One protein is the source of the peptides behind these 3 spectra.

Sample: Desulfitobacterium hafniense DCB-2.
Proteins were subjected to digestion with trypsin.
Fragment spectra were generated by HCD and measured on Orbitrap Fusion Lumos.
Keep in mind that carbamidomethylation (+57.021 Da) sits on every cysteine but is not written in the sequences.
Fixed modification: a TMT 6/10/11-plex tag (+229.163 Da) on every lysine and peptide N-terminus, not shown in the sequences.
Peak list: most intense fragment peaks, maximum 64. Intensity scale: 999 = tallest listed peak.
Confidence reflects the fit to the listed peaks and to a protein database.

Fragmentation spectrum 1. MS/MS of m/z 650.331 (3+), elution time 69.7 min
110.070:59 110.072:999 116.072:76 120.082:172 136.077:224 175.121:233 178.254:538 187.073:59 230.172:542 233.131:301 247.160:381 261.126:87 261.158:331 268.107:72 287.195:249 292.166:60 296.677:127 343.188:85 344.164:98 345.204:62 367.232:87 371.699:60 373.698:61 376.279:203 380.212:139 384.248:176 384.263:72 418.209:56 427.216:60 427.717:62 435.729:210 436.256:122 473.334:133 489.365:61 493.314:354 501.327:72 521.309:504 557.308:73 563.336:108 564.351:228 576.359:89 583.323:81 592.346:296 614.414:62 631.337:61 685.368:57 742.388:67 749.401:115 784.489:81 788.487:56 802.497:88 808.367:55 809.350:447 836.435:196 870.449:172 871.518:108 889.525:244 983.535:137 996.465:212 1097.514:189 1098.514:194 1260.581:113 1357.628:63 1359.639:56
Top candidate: GPHAPYTCSGEFLQR (prob. 0.99)
Explained peaks: 110.072 immonium H, 230.172 tag ion, 521.309 b3+, 493.314 a3+, 261.158 b3++, 233.131 int(PY-CO), 592.346 b4+, 287.195 b1+, 175.121 y1+, 564.351 a4+, 136.077 immonium Y, 996.465 y8+, 836.435 y7+, 1098.514 y9+ 13C, 1097.514 y9+, 384.248 b2+, 120.082 immonium F, 296.677 b4++, 749.401 y6+, 1260.581 y10+, 563.336 y4+, 261.126 int(PY), 1357.628 y11+, 345.204 b5++, 187.073 int(GE)

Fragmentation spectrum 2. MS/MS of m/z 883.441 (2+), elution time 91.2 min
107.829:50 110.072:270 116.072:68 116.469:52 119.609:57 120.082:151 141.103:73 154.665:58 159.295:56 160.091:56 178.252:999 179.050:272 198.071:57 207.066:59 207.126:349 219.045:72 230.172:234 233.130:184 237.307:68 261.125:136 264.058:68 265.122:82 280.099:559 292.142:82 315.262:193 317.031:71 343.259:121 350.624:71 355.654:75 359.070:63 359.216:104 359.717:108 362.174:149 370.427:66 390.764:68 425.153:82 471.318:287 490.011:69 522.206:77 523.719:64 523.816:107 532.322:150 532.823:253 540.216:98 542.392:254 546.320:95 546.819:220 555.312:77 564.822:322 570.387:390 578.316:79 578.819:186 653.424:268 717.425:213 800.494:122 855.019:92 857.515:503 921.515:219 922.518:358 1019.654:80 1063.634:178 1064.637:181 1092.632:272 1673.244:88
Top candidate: IQVM(ox)FGPHAPYTC (prob. 0.99)
Explained peaks: 280.099 y2+, 857.515 b6-CH4SO+, 570.387 b3+, 471.318 b2+, 179.050 y1+, 110.072 immonium H, 653.424 b4-CH4SO+, 542.392 a3+, 230.172 tag ion, 921.515 b6+, 717.425 b4+, 315.262 a1+, 120.082 immonium F, 362.174 int(PYT), 800.494 b5-CH4SO+, 343.259 b1+, 540.216 y4+, 292.142 int(GPH), 425.153 y3-H2O+, 578.316 b8++, 522.206 y4-H2O+

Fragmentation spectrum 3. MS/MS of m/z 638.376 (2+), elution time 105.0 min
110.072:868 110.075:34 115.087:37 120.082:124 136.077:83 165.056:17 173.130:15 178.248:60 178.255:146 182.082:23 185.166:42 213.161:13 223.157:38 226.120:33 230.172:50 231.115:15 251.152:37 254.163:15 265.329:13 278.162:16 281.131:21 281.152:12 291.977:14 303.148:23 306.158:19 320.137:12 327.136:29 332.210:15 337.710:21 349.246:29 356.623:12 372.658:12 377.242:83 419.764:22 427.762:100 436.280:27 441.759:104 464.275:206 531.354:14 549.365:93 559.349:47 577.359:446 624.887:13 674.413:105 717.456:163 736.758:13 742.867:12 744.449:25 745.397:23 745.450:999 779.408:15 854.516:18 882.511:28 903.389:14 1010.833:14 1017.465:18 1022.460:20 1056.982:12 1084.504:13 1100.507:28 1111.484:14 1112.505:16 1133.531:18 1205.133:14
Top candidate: FSIPAHLVY (prob. 0.99)
Explained peaks: 745.450 b5+, 110.072 immonium H, 577.359 b3+, 464.275 b2+, 717.456 a5+, 120.082 immonium F, 674.413 b4+, 441.759 b6++, 549.365 a3+, 136.077 immonium Y, 377.242 b1+, 230.172 tag ion, 559.349 b3-H2O+, 185.166 int(LV-CO), 223.157 int(HL-CO), 251.152 int(HL), 349.246 a1+, 882.511 b6+, 436.280 a2+, 182.082 y1+, 306.158 int(PAH), 854.516 a6+, 213.161 int(LV), 281.152 y2+

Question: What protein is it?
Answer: 5-methylthioadenosine/S-adenosylhomocysteine deaminase (mtaD, B8FRL9).

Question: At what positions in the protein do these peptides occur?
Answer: IQVMFGPHAPYTC (178-190), GPHAPYTCSGEFLQR (183-197), FSIPAHLVY (377-385).

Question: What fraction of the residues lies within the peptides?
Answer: The coverage comes to 29 of 431 residues, or 7%.